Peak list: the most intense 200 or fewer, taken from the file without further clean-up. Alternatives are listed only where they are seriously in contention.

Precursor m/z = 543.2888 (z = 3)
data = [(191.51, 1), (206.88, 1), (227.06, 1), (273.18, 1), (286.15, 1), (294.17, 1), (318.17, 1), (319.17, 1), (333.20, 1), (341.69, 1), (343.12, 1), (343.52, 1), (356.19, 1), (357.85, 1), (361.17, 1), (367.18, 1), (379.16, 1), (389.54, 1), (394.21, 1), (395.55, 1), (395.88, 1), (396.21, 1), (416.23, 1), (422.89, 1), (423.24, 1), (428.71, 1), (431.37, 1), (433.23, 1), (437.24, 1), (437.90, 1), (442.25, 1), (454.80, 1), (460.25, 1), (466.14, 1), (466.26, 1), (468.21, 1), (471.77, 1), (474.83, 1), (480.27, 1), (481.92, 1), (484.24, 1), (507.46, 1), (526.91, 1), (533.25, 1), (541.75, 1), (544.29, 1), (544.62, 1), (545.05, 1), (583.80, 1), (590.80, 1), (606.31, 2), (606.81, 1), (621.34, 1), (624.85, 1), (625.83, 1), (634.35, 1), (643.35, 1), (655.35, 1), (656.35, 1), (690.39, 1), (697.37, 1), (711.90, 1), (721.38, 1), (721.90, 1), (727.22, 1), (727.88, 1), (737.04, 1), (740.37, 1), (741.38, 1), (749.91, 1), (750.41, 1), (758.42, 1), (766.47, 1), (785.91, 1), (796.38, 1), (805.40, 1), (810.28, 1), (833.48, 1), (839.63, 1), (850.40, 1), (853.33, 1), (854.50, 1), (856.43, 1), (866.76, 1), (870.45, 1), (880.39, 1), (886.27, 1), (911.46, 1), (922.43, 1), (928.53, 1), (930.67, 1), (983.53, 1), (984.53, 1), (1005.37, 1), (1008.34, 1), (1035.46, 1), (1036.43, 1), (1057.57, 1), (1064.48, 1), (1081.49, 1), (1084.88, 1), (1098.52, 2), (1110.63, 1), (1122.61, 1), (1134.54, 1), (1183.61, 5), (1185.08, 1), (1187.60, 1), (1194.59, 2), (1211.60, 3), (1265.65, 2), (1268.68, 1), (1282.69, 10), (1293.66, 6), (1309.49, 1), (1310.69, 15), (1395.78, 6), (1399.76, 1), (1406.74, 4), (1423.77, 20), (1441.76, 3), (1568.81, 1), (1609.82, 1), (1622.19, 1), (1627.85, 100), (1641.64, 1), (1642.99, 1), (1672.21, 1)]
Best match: REREERQNIVLW (very likely)
Elemental formula: C70H114N24O21
Calculated mass: 1626.8590 Da
Precursor mass error: -8.9 ppm
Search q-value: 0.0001
From protein: Vacuole membrane protein 1 (VMP1, Q96GC9)
Protein's organism: Homo sapiens
Peak labels:
b2	286.15
internal QNI	356.19
y9^3	396.21
b3	442.25
b7-17^2	484.24
b9^2	606.31
b9^2 iso1	606.81
b6	856.43
y7	928.53
y8	1057.57
b8	1098.52
a9	1183.61
b9-17	1194.59
b9	1211.60
a10	1282.69
b10-17	1293.66
b10	1310.69
a11	1395.78
b11-17	1406.74
b11	1423.77
precursor	1627.85

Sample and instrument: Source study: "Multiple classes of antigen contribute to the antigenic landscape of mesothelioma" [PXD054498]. Species: Homo sapiens. The sample: material: pleural effusion cells; clinical group: epithelioid malignant pleural mesothelioma; extract: HLA class I peptides (W6/32 immunoprecipitation). These peptides were analyzed without prior protease digestion. These spectra were measured on Bruker Daltonics timsTOF series.